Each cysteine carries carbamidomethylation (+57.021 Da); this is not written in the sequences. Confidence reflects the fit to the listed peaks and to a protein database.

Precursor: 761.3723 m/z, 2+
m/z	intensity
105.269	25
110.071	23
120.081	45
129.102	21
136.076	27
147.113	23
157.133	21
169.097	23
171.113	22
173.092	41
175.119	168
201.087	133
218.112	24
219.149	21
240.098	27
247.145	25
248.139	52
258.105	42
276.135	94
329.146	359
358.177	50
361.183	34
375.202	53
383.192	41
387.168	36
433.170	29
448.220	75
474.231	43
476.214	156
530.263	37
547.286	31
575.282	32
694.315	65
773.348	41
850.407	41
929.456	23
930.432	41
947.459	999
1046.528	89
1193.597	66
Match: AEQFVPGVGFEADR
Confidence in the match: confident, 99%
Mods: none | Precursor mass error: +2.7 ppm | Explained intensity: 84% | Species: Caenorhabditis elegans | Residues whose order the peaks leave open: A1-E2, G7-V8, G9-E11, A12-D13
Peak identities:
105.269	25	n/a
110.071	23	n/a
120.081	45	immonium F
129.102	21	n/a
136.076	27	n/a
147.113	23	n/a
157.133	21	n/a
169.097	23	n/a
171.113	22	n/a
173.092	41	a2
175.119	168	y1
201.087	133	b2
218.112	24	n/a
219.149	21	int. FV-CO
240.098	27	n/a
247.145	25	int. FV
248.139	52	int. QF-CO
258.105	42	n/a
276.135	94	int. QF
329.146	359	b3
358.177	50	n/a
361.183	34	y3
375.202	53	int. QFV
383.192	41	n/a
387.168	36	n/a
433.170	29	n/a
448.220	75	a4
474.231	43	y9(2+)
476.214	156	b4
530.263	37	n/a
547.286	31	a5
575.282	32	b5
694.315	65	y6
773.348	41	n/a
850.407	41	y8
929.456	23	y9-H2O
930.432	41	y9-NH3
947.459	999	y9
1046.528	89	y10
1193.597	66	y11

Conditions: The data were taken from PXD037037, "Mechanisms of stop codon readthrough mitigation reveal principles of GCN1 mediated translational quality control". Species listed for the study: Caenorhabditis elegans and Homo sapiens. Enzyme: trypsin. Mass spectrometer: Q Exactive HF. Fragmentation method: HCD.